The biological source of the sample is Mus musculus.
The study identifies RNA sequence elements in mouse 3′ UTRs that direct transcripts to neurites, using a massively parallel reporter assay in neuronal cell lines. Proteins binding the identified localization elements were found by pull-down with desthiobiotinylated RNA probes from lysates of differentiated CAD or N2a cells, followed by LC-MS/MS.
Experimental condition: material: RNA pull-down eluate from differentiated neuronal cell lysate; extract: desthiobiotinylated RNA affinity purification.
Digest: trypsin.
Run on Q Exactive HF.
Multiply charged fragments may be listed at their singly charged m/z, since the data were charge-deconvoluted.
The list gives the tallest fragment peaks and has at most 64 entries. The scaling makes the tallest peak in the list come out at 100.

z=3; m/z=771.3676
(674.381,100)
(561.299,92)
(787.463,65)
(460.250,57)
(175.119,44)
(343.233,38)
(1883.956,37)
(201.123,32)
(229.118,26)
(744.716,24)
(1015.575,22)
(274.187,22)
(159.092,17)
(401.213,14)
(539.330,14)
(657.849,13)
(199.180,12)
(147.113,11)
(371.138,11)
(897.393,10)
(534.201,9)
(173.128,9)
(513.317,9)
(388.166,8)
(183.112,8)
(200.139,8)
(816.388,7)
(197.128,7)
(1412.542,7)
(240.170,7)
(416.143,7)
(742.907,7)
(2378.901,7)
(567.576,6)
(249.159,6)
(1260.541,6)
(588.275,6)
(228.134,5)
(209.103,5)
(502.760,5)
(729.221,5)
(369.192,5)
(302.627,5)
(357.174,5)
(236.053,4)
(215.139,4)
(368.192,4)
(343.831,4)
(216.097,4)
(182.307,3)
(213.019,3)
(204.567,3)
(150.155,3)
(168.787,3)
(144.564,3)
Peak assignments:
mz,ion
175.119,y1 +R
274.187,y2 +V
460.250,y4 +GE
561.299,y5 +T
674.381,y6 +L
787.463,y7 +L
1015.575,y9 +DL
388.166,b3 +QMQ
1412.542,b12
816.388,y15-NH3 2+
371.138,b3-NH3
534.201,b4-NH3
197.128,internal-LT-H2O
201.123,internal-LD-CO
215.139,internal-LT
229.118,internal-LD
416.143,internal-NGED
Top candidate: QMQYLDSMNGEDLLLTGEVR [highly likely, 90%]
Elemental formula: C97H158N26O35S2; Mass error: -0.6 ppm; Explained intensity: 60%; Cleavages seen: 9 of 19; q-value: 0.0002; Protein match: Ubiquinol-cytochrome c reductase complex assembly factor 1 (Uqcc1, Q9CWU6); Neutral mass: 2311.081 Da; Residues the ladder does not order: Q1-Q3, Y4-E11, G17-E18